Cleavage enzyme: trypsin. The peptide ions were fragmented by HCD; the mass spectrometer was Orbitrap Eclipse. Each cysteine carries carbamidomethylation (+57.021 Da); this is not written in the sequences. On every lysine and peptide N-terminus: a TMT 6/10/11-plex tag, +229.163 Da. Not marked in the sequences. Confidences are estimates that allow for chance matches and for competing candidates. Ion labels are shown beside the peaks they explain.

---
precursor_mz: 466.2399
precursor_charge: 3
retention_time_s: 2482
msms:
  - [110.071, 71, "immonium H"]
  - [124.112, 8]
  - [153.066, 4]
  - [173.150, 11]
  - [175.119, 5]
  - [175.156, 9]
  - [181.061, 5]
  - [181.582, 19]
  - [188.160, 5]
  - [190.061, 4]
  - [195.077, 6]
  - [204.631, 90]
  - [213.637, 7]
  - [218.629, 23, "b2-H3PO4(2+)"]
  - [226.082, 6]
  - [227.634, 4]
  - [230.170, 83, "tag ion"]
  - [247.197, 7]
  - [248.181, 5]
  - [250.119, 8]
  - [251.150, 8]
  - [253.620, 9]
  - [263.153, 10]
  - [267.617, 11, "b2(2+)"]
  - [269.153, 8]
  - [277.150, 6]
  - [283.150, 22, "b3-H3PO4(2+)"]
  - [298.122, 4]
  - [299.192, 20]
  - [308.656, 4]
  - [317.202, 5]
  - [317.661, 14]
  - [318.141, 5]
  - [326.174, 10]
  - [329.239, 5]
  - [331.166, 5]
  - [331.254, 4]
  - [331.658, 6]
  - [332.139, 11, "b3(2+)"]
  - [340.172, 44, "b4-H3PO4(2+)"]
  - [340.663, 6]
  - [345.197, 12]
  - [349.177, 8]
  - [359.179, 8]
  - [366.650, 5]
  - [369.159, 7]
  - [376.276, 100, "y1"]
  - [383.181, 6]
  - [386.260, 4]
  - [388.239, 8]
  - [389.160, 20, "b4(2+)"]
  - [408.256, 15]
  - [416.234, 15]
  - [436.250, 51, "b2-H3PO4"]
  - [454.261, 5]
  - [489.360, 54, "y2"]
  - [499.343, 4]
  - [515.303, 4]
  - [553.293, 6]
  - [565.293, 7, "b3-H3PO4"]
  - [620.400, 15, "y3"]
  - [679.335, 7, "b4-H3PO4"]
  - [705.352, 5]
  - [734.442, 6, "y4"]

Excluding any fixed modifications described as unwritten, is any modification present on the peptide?
Yes, the peptide is modified: phosphorylation on S1.

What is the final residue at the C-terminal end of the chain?
Lysine, i.e. K.

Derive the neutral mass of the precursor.
1395.698 Da, i.e. (m/z − 1.00728) × 3.

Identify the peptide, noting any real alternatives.
S(ph)HENMLK
Chance of being right: 0.99